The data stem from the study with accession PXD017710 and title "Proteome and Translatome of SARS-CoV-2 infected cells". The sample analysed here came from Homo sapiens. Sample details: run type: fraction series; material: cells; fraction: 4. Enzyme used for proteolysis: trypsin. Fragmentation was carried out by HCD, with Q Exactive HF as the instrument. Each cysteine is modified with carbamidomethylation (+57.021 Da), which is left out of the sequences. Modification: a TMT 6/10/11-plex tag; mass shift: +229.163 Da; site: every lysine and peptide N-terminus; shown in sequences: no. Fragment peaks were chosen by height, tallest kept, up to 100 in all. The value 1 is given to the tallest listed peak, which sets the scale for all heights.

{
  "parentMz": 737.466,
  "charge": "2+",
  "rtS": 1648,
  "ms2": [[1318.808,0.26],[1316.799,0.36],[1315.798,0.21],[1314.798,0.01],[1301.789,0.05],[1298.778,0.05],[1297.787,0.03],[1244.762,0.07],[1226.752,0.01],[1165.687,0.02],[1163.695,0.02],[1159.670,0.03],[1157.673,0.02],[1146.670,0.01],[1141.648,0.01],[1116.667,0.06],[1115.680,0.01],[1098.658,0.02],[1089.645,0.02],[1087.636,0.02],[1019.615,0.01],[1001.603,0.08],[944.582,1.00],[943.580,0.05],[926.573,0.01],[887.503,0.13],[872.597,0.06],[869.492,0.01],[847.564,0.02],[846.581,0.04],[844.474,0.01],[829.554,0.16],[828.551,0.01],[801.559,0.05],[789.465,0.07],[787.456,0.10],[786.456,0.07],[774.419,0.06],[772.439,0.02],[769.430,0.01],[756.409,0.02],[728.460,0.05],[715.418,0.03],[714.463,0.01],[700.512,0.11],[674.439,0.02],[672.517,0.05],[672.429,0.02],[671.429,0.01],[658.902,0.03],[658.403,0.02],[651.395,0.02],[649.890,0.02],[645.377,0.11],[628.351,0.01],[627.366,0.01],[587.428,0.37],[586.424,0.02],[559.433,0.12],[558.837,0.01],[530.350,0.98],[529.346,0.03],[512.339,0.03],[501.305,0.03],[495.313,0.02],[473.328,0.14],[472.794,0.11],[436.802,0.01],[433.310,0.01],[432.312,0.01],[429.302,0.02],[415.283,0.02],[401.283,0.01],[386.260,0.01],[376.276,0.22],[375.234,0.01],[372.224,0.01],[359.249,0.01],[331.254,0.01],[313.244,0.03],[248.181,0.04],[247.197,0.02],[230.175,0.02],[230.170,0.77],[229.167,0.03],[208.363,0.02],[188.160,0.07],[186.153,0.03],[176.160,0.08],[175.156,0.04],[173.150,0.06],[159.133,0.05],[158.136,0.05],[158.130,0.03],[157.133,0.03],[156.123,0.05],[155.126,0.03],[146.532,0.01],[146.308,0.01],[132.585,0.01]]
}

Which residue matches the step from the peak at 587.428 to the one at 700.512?
Observed difference: 113.084. Matching residue: leucine or isoleucine (L/I). Residue mass: 113.084.

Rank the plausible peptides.
  KLEDGPK (prob. 99%)

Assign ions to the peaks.
b4 (944.582), y3 (530.350), intact tag (230.170), b1 (587.428), y1 (376.276), b3 (829.554), y2 (473.328), y6 (887.503), a1 (559.433), b2 (700.512), b4++ (472.794), y4 (645.377), b5 (1001.603), y5 (774.419), p-H2O++ (728.460), a2 (672.517), a3 (801.559), y3-H2O (512.339), b5++ (501.305), y5-H2O (756.409), b6 (1098.658), y1-NH3 (359.249), y4-H2O (627.366), b4-H2O (926.573), y6-H2O (869.492), y4-NH3 (628.351)

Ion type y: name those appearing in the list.
y1, y2, y3, y4, y5 and y6.

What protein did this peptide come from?
Elongation factor 1-alpha 1 (EEF1A1, P68104), residues 386 to 392; the same sequence is also encoded elsewhere (other genes: 1).

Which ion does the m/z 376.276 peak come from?
Identity of m/z 376.276: y1 - the last residue (K), charge 1+.